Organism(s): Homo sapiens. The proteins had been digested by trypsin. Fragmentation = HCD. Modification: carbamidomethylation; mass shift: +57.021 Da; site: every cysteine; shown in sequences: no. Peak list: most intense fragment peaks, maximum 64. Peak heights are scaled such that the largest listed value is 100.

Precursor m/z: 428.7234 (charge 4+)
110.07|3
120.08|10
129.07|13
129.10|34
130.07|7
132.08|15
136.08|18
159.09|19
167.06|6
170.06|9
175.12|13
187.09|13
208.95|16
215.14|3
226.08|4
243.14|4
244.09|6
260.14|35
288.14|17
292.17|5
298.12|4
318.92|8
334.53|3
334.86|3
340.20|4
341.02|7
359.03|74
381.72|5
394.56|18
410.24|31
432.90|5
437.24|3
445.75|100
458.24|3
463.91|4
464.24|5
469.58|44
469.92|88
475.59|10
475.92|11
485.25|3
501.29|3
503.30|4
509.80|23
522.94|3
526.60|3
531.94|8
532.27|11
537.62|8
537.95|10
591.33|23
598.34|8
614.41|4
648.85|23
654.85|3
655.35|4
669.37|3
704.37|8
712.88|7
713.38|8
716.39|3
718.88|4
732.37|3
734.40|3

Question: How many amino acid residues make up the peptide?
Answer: A total of 14 residues.

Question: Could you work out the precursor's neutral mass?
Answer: It comes to 1710.864 Da, via (m/z − 1.00728) × 4.

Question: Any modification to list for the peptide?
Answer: Modifications to report: none.

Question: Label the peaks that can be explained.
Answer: y1 = 175.12 | y6^2+ = 381.72 | y7^2+ = 410.24 | y8^2+ = 445.75 | y9^2+ = 509.80 | y9^3+ = 340.20 | y10^2+ = 591.33 | y10^3+ = 394.56 | y11^2+ = 648.85 | y11^3+ = 432.90 | y12^2+ = 712.88 | y12^3+ = 475.59 | y13^3+ = 537.62 | b2 = 288.14 | y5-17 = 598.34 | y8-17^2+ = 437.24 | y9-17^2+ = 501.29 | y12-17^2+ = 704.37 | a2 = 260.14 | internal AG = 129.07 | internal QD = 244.09 | internal YK = 292.17 | imm(F) = 120.08 | imm(Y) = 136.08 | imm(W) = 159.09 | y12^3+ iso1 = 475.92 | y13^3+ iso1 = 537.95 | y12^2+ iso1 = 713.38

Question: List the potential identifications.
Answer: TWQDYKAGFGNLRR
Assignment confidence: confident

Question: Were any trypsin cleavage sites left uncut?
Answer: Count: 2. Location: after K6 and R13.

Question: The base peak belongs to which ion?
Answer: The ion y8^2+ accounts for m/z 445.75: the last 8 residues (AGFGNLRR), charge 2+.

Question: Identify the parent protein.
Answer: Fibroleukin (FGL2, Q14314), residues 267 to 280.

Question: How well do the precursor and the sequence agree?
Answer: m/z calculated: 428.7220. Resulting error: +3.2 ppm.